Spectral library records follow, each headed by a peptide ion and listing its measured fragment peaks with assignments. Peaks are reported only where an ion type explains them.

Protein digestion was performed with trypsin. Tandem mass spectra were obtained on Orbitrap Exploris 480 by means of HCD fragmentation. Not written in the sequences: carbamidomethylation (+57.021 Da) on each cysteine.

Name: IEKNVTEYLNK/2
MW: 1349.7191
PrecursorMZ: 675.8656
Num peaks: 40
129.10 100 y1-H2O
130.09 6 y1-NH3
136.08 10 Y immonium
147.11 17 y1
215.14 25 a2
240.13 16 internal EK-H2O
243.13 19 b2
244.13 10 y2-NH3
258.14 6 internal EK
261.16 28 y2
342.21 3 internal KNV
371.23 5 b3
374.24 10 y3
394.16 4 internal TEY
468.25 3 b4-NH3
485.27 13 b4
537.30 16 y4
546.29 9 y9-NH3 2+
554.80 66 y9 2+
556.35 3 a5
584.34 11 b5
610.32 12 y10-H2O 2+
619.32 21 y10 2+
666.34 10 y5
667.35 17 precursor-NH3 2+
767.39 42 y6
814.43 5 b7
848.45 6 y7-H2O
866.46 25 y7
960.47 3 b8-NH3
962.49 4 y8-H2O
963.48 7 y8-NH3
977.49 7 b8
980.50 59 y8
1073.55 3 b9-NH3
1090.58 8 b9
1091.57 9 y9-NH3
1108.60 31 y9
1204.62 3 b10
1237.64 7 y10
Confidence: 99%

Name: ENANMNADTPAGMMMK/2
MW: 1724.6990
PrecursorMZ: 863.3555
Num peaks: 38
102.05 12 a1
104.05 8 M immonium
129.10 19 y1-H2O
130.09 7 y1-NH3
147.11 18 y1
186.09 17 internal NA
216.10 7 a2
226.08 23 b2-H2O
244.09 27 b2
246.09 6 internal NM
278.15 16 y2
297.12 23 b3-H2O
315.13 15 b3
409.19 23 y3
411.16 25 b4-H2O
412.15 13 b4-NH3
429.17 13 b4
488.20 6 internal PAGMM
540.23 8 y4
542.20 17 b5-H2O
543.19 8 b5-NH3
560.21 13 b5
597.26 22 y5
619.24 6 internal PAGMMM
657.23 6 b6-NH3
727.28 8 b7-H2O
728.27 8 b7-NH3
765.34 100 y7
866.39 43 y8
963.41 7 y9-H2O
981.42 53 y9
1052.46 53 y10
1149.47 12 y11-NH3
1166.50 75 y11
1280.52 6 y12-NH3
1297.54 30 y12
1411.58 19 y13
1482.62 7 y14
Confidence: 99%

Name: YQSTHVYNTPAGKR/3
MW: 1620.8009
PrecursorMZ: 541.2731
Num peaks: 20
101.07 16 Q immonium
110.07 25 H immonium
129.11 9 R immonium
136.08 100 Y immonium
175.12 17 y1
264.67 27 y5 2+
292.13 17 b2
431.27 8 y4
528.33 45 y5
535.27 13 precursor-H2O 3+
535.60 45 precursor-NH3 3+
571.80 10 y10 2+
657.34 9 y12-NH3 2+
665.85 35 y12 2+
721.37 15 y13-NH3 2+
721.86 15 y13-NH3 2+ isotope
729.87 10 y13 2+
743.42 10 y7
906.48 21 y8
993.44 10 b8
Confidence: 99%